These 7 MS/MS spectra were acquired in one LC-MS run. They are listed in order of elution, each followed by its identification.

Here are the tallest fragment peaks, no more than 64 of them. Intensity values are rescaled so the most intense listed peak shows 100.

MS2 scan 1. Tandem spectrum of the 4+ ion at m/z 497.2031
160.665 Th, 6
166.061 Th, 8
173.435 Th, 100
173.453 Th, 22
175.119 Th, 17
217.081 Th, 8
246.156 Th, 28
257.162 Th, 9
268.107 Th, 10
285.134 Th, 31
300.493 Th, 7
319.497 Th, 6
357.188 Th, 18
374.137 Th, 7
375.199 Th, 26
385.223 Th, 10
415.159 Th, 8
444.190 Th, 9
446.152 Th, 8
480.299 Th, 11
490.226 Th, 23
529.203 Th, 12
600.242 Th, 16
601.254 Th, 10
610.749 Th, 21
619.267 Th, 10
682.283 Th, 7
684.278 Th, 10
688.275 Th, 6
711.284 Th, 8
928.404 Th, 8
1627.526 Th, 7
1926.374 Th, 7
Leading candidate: FHDEAEQHPEM[Oxidation]EDEAR
Match probability: 0.99
Alternative assignments: nothing close
Annotated peaks:
160.665 Th, 6 (none)
166.061 Th, 8 (none)
173.435 Th, 100 (none)
173.453 Th, 22 (none)
175.119 Th, 17 (y(1))
217.081 Th, 8 (none)
246.156 Th, 28 (y(2))
257.162 Th, 9 (none)
268.107 Th, 10 (none)
285.134 Th, 31 (b(2))
300.493 Th, 7 (none)
319.497 Th, 6 (none)
357.188 Th, 18 (y(3)-H2O)
374.137 Th, 7 (int PEM[Oxidation])
375.199 Th, 26 (y(3))
385.223 Th, 10 (none)
415.159 Th, 8 (none)
444.190 Th, 9 (none)
446.152 Th, 8 (none)
480.299 Th, 11 (none)
490.226 Th, 23 (y(4))
529.203 Th, 12 (b(4))
600.242 Th, 16 (b(5))
601.254 Th, 10 (y(5)-H2O)
610.749 Th, 21 (b(10)^2)
619.267 Th, 10 (y(5))
682.283 Th, 7 (none)
684.278 Th, 10 (b(11)^2)
688.275 Th, 6 (none)
711.284 Th, 8 (none)
928.404 Th, 8 (y(8)-CH4SO)
1627.526 Th, 7 (none)
1926.374 Th, 7 (none)

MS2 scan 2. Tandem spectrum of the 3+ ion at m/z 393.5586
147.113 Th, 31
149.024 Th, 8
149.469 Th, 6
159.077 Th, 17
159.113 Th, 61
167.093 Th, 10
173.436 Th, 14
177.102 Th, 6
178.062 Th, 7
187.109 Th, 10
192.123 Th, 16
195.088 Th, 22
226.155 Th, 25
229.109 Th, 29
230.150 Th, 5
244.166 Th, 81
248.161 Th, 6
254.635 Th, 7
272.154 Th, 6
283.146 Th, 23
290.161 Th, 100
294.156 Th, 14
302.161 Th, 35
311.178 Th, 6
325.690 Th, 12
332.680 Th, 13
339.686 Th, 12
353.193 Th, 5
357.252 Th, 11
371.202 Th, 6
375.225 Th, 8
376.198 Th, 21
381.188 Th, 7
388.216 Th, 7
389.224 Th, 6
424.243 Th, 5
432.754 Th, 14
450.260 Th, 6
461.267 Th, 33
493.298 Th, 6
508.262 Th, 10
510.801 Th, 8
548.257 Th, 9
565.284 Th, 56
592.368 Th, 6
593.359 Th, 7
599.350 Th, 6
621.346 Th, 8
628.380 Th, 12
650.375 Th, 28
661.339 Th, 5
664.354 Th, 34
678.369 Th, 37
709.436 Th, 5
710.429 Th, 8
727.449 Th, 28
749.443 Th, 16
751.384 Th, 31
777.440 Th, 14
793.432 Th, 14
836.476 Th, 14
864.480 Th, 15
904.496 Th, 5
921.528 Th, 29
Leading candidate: ASVGHVRDLPK
Match probability: 0.99
Alternative assignments: nothing close
Annotated peaks:
147.113 Th, 31 (y(1))
149.024 Th, 8 (none)
149.469 Th, 6 (none)
159.077 Th, 17 (b(2))
159.113 Th, 61 (none)
167.093 Th, 10 (none)
173.436 Th, 14 (none)
177.102 Th, 6 (none)
178.062 Th, 7 (none)
187.109 Th, 10 (none)
192.123 Th, 16 (none)
195.088 Th, 22 (none)
226.155 Th, 25 (y(2)-H2O)
229.109 Th, 29 (none)
230.150 Th, 5 (a(3))
244.166 Th, 81 (y(2))
248.161 Th, 6 (none)
254.635 Th, 7 (none)
272.154 Th, 6 (none)
283.146 Th, 23 (none)
290.161 Th, 100 (none)
294.156 Th, 14 (int VGH)
302.161 Th, 35 (none)
311.178 Th, 6 (none)
325.690 Th, 12 (none)
332.680 Th, 13 (none)
339.686 Th, 12 (none)
353.193 Th, 5 (none)
357.252 Th, 11 (y(3))
371.202 Th, 6 (int VRD)
375.225 Th, 8 (none)
376.198 Th, 21 (none)
381.188 Th, 7 (int SVGH)
388.216 Th, 7 (none)
389.224 Th, 6 (none)
424.243 Th, 5 (y(7)-NH3^2)
432.754 Th, 14 (y(7)^2)
450.260 Th, 6 (int GHVR)
461.267 Th, 33 (y(8)^2)
493.298 Th, 6 (none)
508.262 Th, 10 (int HVRD)
510.801 Th, 8 (y(9)^2)
548.257 Th, 9 (none)
565.284 Th, 56 (none)
592.368 Th, 6 (none)
593.359 Th, 7 (none)
599.350 Th, 6 (none)
621.346 Th, 8 (none)
628.380 Th, 12 (y(5))
650.375 Th, 28 (none)
661.339 Th, 5 (none)
664.354 Th, 34 (none)
678.369 Th, 37 (none)
709.436 Th, 5 (y(6)-H2O)
710.429 Th, 8 (none)
727.449 Th, 28 (y(6))
749.443 Th, 16 (none)
751.384 Th, 31 (none)
777.440 Th, 14 (none)
793.432 Th, 14 (none)
836.476 Th, 14 (none)
864.480 Th, 15 (none)
904.496 Th, 5 (y(8)-NH3)
921.528 Th, 29 (y(8))

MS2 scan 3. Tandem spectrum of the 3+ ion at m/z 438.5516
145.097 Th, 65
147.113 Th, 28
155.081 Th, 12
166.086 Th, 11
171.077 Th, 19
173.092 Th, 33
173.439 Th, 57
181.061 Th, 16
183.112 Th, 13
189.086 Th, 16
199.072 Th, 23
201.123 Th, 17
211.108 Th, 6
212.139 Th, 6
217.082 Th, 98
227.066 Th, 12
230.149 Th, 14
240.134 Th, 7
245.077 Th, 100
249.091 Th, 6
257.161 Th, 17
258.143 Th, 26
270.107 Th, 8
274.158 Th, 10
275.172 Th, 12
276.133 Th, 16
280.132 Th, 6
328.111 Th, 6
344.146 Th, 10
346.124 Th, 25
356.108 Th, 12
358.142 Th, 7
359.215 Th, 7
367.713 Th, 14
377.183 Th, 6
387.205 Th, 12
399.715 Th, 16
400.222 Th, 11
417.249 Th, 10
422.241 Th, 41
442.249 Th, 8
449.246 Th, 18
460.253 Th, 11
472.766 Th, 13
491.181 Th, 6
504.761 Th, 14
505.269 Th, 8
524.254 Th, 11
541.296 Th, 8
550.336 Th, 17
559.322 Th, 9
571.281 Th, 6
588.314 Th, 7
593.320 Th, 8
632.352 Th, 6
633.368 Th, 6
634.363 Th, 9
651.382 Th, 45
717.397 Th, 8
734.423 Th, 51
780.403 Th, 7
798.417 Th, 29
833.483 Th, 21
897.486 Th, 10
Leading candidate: ATDEVM[Oxidation]TKFQK
Match probability: 0.99
Alternative assignments: nothing close
Annotated peaks:
145.097 Th, 65 (a(2))
147.113 Th, 28 (y(1))
155.081 Th, 12 (b(2)-H2O)
166.086 Th, 11 (none)
171.077 Th, 19 (none)
173.092 Th, 33 (b(2))
173.439 Th, 57 (none)
181.061 Th, 16 (none)
183.112 Th, 13 (none)
189.086 Th, 16 (none)
199.072 Th, 23 (none)
201.123 Th, 17 (none)
211.108 Th, 6 (none)
212.139 Th, 6 (none)
217.082 Th, 98 (none)
227.066 Th, 12 (none)
230.149 Th, 14 (none)
240.134 Th, 7 (none)
245.077 Th, 100 (none)
249.091 Th, 6 (none)
257.161 Th, 17 (y(2)-H2O)
258.143 Th, 26 (y(2)-NH3)
270.107 Th, 8 (b(3)-H2O)
274.158 Th, 10 (none)
275.172 Th, 12 (y(2))
276.133 Th, 16 (none)
280.132 Th, 6 (none)
328.111 Th, 6 (int TDE-H2O)
344.146 Th, 10 (int DEV)
346.124 Th, 25 (int TDE)
356.108 Th, 12 (none)
358.142 Th, 7 (none)
359.215 Th, 7 (none)
367.713 Th, 14 (y(6)-CH4SO^2)
377.183 Th, 6 (int M[Oxidation]TK)
387.205 Th, 12 (none)
399.715 Th, 16 (y(6)^2)
400.222 Th, 11 (none)
417.249 Th, 10 (y(7)-CH4SO^2)
422.241 Th, 41 (y(3))
442.249 Th, 8 (none)
449.246 Th, 18 (y(7)^2)
460.253 Th, 11 (none)
472.766 Th, 13 (none)
491.181 Th, 6 (int DEVM[Oxidation])
504.761 Th, 14 (y(8)-H2O^2)
505.269 Th, 8 (none)
524.254 Th, 11 (int M[Oxidation]TKF)
541.296 Th, 8 (none)
550.336 Th, 17 (y(4))
559.322 Th, 9 (none)
571.281 Th, 6 (y(9)^2)
588.314 Th, 7 (none)
593.320 Th, 8 (none)
632.352 Th, 6 (none)
633.368 Th, 6 (y(5)-H2O)
634.363 Th, 9 (none)
651.382 Th, 45 (y(5))
717.397 Th, 8 (none)
734.423 Th, 51 (y(6)-CH4SO)
780.403 Th, 7 (y(6)-H2O)
798.417 Th, 29 (y(6))
833.483 Th, 21 (y(7)-CH4SO)
897.486 Th, 10 (y(7))

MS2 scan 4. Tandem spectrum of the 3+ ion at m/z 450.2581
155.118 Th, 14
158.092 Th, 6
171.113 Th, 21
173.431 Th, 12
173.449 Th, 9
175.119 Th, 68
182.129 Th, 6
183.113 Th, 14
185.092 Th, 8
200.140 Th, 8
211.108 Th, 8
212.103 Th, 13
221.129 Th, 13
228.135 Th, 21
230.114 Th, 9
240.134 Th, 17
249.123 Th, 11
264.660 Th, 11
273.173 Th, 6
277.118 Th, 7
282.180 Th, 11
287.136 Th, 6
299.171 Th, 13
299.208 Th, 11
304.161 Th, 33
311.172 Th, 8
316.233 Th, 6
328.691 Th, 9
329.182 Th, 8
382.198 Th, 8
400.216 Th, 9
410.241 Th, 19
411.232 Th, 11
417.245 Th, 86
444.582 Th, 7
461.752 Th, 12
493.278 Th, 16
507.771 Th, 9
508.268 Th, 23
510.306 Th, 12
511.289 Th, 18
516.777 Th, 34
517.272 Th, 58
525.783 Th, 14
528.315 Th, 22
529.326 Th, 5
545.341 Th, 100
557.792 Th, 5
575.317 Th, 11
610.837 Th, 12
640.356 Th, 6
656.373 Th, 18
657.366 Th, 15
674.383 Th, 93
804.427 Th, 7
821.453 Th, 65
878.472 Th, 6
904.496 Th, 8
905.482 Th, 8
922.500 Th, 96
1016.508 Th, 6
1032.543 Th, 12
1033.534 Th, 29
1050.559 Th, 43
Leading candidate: KAVQTFEKLER
Match probability: 0.99
Alternative assignments: nothing close
Annotated peaks:
155.118 Th, 14 (none)
158.092 Th, 6 (y(1)-NH3)
171.113 Th, 21 (int AV)
173.431 Th, 12 (none)
173.449 Th, 9 (none)
175.119 Th, 68 (y(1))
182.129 Th, 6 (b(2)-H2O)
183.113 Th, 14 (b(2)-NH3)
185.092 Th, 8 (none)
200.140 Th, 8 (b(2))
211.108 Th, 8 (none)
212.103 Th, 13 (int QT-H2O)
221.129 Th, 13 (int TF-CO)
228.135 Th, 21 (int VQ)
230.114 Th, 9 (int QT)
240.134 Th, 17 (none)
249.123 Th, 11 (int TF)
264.660 Th, 11 (b(5)^2)
273.173 Th, 6 (y(4)^2)
277.118 Th, 7 (int FE)
282.180 Th, 11 (b(3)-NH3)
287.136 Th, 6 (y(2)-NH3)
299.171 Th, 13 (int AVQ)
299.208 Th, 11 (b(3))
304.161 Th, 33 (y(2))
311.172 Th, 8 (none)
316.233 Th, 6 (none)
328.691 Th, 9 (y(5)-H2O^2)
329.182 Th, 8 (y(5)-NH3^2)
382.198 Th, 8 (none)
400.216 Th, 9 (y(3)-NH3)
410.241 Th, 19 (b(4)-NH3)
411.232 Th, 11 (y(6)^2)
417.245 Th, 86 (y(3))
444.582 Th, 7 (parent-NH3^3)
461.752 Th, 12 (y(7)^2)
493.278 Th, 16 (none)
507.771 Th, 9 (none)
508.268 Th, 23 (none)
510.306 Th, 12 (b(5)-H2O)
511.289 Th, 18 (b(5)-NH3)
516.777 Th, 34 (y(8)-H2O^2)
517.272 Th, 58 (y(8)-NH3^2)
525.783 Th, 14 (y(8)^2)
528.315 Th, 22 (b(5))
529.326 Th, 5 (none)
545.341 Th, 100 (y(4))
557.792 Th, 5 (none)
575.317 Th, 11 (y(9)^2)
610.837 Th, 12 (y(10)^2)
640.356 Th, 6 (none)
656.373 Th, 18 (y(5)-H2O)
657.366 Th, 15 (b(6)-H2O)
674.383 Th, 93 (y(5))
804.427 Th, 7 (b(7))
821.453 Th, 65 (y(6))
878.472 Th, 6 (none)
904.496 Th, 8 (y(7)-H2O)
905.482 Th, 8 (y(7)-NH3)
922.500 Th, 96 (y(7))
1016.508 Th, 6 (none)
1032.543 Th, 12 (y(8)-H2O)
1033.534 Th, 29 (y(8)-NH3)
1050.559 Th, 43 (y(8))

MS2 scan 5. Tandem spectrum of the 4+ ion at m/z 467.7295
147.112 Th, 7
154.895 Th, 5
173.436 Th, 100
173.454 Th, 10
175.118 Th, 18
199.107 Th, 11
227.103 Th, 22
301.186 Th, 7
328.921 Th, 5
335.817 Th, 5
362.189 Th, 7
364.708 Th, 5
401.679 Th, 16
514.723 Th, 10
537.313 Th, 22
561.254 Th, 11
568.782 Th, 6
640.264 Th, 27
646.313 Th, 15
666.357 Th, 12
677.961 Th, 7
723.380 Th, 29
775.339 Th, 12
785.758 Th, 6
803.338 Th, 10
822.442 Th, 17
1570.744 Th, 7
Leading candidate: QADREGYPEVGEAYKR
Match probability: 0.90
Alternative assignments: nothing close
Annotated peaks:
147.112 Th, 7 (none)
154.895 Th, 5 (none)
173.436 Th, 100 (none)
173.454 Th, 10 (none)
175.118 Th, 18 (y(1))
199.107 Th, 11 (int PE-CO)
227.103 Th, 22 (int PE)
301.186 Th, 7 (none)
328.921 Th, 5 (none)
335.817 Th, 5 (none)
362.189 Th, 7 (y(6)^2)
364.708 Th, 5 (none)
401.679 Th, 16 (b(7)-H2O^2)
514.723 Th, 10 (b(9)-H2O^2)
537.313 Th, 22 (y(4))
561.254 Th, 11 (none)
568.782 Th, 6 (none)
640.264 Th, 27 (b(6)-NH3)
646.313 Th, 15 (none)
666.357 Th, 12 (y(5))
677.961 Th, 7 (none)
723.380 Th, 29 (y(6))
775.339 Th, 12 (none)
785.758 Th, 6 (none)
803.338 Th, 10 (b(7)-NH3)
822.442 Th, 17 (y(7))
1570.744 Th, 7 (none)

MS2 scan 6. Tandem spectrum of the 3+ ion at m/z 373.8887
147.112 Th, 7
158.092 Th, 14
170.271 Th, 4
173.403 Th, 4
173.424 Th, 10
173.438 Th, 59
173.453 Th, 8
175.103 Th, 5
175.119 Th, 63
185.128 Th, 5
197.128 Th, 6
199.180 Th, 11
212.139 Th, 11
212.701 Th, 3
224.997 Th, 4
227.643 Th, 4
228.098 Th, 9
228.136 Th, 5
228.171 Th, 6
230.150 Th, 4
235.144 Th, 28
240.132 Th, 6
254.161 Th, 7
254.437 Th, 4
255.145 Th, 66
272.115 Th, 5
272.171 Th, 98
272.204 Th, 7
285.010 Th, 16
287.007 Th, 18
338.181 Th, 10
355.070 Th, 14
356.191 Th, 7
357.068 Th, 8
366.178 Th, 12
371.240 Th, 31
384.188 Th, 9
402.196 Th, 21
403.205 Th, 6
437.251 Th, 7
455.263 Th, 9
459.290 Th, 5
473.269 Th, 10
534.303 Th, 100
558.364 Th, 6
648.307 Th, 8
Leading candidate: VKGSTIYVPR
Match probability: 0.99
Alternative assignments: nothing close
Annotated peaks:
147.112 Th, 7 (none)
158.092 Th, 14 (y(1)-NH3)
170.271 Th, 4 (none)
173.403 Th, 4 (none)
173.424 Th, 10 (none)
173.438 Th, 59 (none)
173.453 Th, 8 (none)
175.103 Th, 5 (none)
175.119 Th, 63 (y(1))
185.128 Th, 5 (none)
197.128 Th, 6 (int VP)
199.180 Th, 11 (none)
212.139 Th, 11 (none)
212.701 Th, 3 (none)
224.997 Th, 4 (none)
227.643 Th, 4 (none)
228.098 Th, 9 (none)
228.136 Th, 5 (b(5)-H2O^2)
228.171 Th, 6 (b(2))
230.150 Th, 4 (none)
235.144 Th, 28 (none)
240.132 Th, 6 (none)
254.161 Th, 7 (y(2)-H2O)
254.437 Th, 4 (none)
255.145 Th, 66 (y(2)-NH3)
272.115 Th, 5 (none)
272.171 Th, 98 (y(2))
272.204 Th, 7 (none)
285.010 Th, 16 (none)
287.007 Th, 18 (none)
338.181 Th, 10 (none)
355.070 Th, 14 (none)
356.191 Th, 7 (none)
357.068 Th, 8 (none)
366.178 Th, 12 (none)
371.240 Th, 31 (y(3))
384.188 Th, 9 (none)
402.196 Th, 21 (none)
403.205 Th, 6 (none)
437.251 Th, 7 (none)
455.263 Th, 9 (b(5)-H2O)
459.290 Th, 5 (none)
473.269 Th, 10 (b(5))
534.303 Th, 100 (y(4))
558.364 Th, 6 (none)
648.307 Th, 8 (none)

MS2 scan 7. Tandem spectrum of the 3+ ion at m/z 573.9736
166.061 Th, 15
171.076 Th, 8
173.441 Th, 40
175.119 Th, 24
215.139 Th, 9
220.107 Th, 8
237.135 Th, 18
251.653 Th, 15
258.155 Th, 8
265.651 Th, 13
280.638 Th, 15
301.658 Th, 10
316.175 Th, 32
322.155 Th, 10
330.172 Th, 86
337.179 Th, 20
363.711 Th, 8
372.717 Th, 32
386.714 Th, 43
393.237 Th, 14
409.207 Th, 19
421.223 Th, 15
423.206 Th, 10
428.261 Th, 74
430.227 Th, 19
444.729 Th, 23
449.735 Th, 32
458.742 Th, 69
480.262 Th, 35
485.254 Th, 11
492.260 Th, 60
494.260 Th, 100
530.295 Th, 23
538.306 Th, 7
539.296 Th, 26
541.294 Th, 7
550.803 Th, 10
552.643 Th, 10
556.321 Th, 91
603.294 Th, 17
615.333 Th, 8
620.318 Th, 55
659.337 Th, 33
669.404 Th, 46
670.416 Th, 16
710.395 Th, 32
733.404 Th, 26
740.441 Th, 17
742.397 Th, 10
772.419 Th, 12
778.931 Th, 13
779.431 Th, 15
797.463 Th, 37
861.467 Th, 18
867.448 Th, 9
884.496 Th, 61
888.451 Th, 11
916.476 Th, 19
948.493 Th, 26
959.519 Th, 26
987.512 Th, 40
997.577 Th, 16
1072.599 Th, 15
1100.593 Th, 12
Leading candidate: VHRHELSGALQGLM[Oxidation]R
Match probability: 0.99
Alternative assignments: nothing close
Annotated peaks:
166.061 Th, 15 (none)
171.076 Th, 8 (none)
173.441 Th, 40 (none)
175.119 Th, 24 (y(1))
215.139 Th, 9 (none)
220.107 Th, 8 (none)
237.135 Th, 18 (b(2))
251.653 Th, 15 (none)
258.155 Th, 8 (y(2)-CH4SO)
265.651 Th, 13 (b(4)^2)
280.638 Th, 15 (none)
301.658 Th, 10 (none)
316.175 Th, 32 (none)
322.155 Th, 10 (y(2))
330.172 Th, 86 (b(5)^2)
337.179 Th, 20 (none)
363.711 Th, 8 (none)
372.717 Th, 32 (none)
386.714 Th, 43 (b(6)^2)
393.237 Th, 14 (b(3))
409.207 Th, 19 (none)
421.223 Th, 15 (b(7)-H2O^2)
423.206 Th, 10 (none)
428.261 Th, 74 (y(4)-CH4SO)
430.227 Th, 19 (b(7)^2)
444.729 Th, 23 (none)
449.735 Th, 32 (b(8)-H2O^2)
458.742 Th, 69 (b(8)^2)
480.262 Th, 35 (none)
485.254 Th, 11 (b(9)-H2O^2)
492.260 Th, 60 (y(4))
494.260 Th, 100 (b(9)^2)
530.295 Th, 23 (b(4))
538.306 Th, 7 (none)
539.296 Th, 26 (none)
541.294 Th, 7 (none)
550.803 Th, 10 (b(10)^2)
552.643 Th, 10 (parent-CH4SO^3)
556.321 Th, 91 (y(5)-CH4SO)
603.294 Th, 17 (y(5)-NH3)
615.333 Th, 8 (none)
620.318 Th, 55 (y(5))
659.337 Th, 33 (b(5))
669.404 Th, 46 (y(6)-CH4SO)
670.416 Th, 16 (none)
710.395 Th, 32 (y(13)-CH4SO^2)
733.404 Th, 26 (y(6))
740.441 Th, 17 (y(7)-CH4SO)
742.397 Th, 10 (y(13)^2)
772.419 Th, 12 (b(6))
778.931 Th, 13 (none)
779.431 Th, 15 (none)
797.463 Th, 37 (y(8)-CH4SO)
861.467 Th, 18 (y(8))
867.448 Th, 9 (none)
884.496 Th, 61 (y(9)-CH4SO)
888.451 Th, 11 (none)
916.476 Th, 19 (b(8))
948.493 Th, 26 (y(9))
959.519 Th, 26 (a(9))
987.512 Th, 40 (b(9))
997.577 Th, 16 (y(10)-CH4SO)
1072.599 Th, 15 (a(10))
1100.593 Th, 12 (b(10))

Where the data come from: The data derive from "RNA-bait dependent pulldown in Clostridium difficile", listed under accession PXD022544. Species sampled: Clostridioides difficile 630. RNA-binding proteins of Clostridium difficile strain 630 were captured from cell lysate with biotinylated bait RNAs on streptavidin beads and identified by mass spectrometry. Bait RNAs coupled to adaptor-biotin streptavidin Dynabeads M-270; lysate applied, washed, eluted with LDS sample buffer; LC-MS/MS on Orbitrap Fusion. Sample details: strain: 630; material: cell lysate; extract: RNA-bait pull-down eluate (streptavidin beads). Proteolysis: trypsin. The fragmentation method was HCD, and the measurements were made on Orbitrap Fusion.